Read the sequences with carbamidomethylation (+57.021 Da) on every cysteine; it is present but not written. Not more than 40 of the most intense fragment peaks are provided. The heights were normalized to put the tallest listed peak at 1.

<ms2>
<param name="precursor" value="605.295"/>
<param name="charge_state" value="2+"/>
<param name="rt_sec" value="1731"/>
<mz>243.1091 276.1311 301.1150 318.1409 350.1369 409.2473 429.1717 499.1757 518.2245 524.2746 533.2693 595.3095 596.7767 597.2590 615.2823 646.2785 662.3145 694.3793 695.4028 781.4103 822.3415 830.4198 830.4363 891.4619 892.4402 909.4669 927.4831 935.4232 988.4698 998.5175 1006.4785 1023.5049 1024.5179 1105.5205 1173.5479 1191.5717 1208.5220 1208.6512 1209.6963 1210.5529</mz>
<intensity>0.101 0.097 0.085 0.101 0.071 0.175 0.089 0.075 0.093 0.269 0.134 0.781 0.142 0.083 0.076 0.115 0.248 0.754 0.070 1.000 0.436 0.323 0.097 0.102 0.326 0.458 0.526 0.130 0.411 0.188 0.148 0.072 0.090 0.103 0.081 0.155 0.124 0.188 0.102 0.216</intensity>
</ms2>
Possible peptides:
1) DANQSVADYVK 0.99
PTMs: none; Explained intensity: 54%; Bonds covered: 7 of 10; From protein: Elongation factor Ts (tsf, A0A3M7L7Q4); Position in protein: 247-257; Precursor neutral mass: 1208.575 Da
Fragment assignments: 243.1091 internal NQ; 301.1150 b3; 350.1369 internal ADY; 409.2473 y3; 429.1717 b4; 499.1757 b5-NH3; 524.2746 y4; 595.3095 y5; 596.7767 p-NH3 2+; 597.2590 b6-H2O; 615.2823 b6; 694.3793 y6; 781.4103 y7; 891.4619 y8-H2O; 892.4402 y8-NH3; 909.4669 y8; 1006.4785 y9-NH3; 1023.5049 y9

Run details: Organism of origin: Chryseobacterium nematophagum. Sample details: material: culture supernatant (secreted proteins); time: overnight culture; extract: TCA precipitation. Digestion: trypsin. The experiment used timsTOF HT as its mass spectrometer.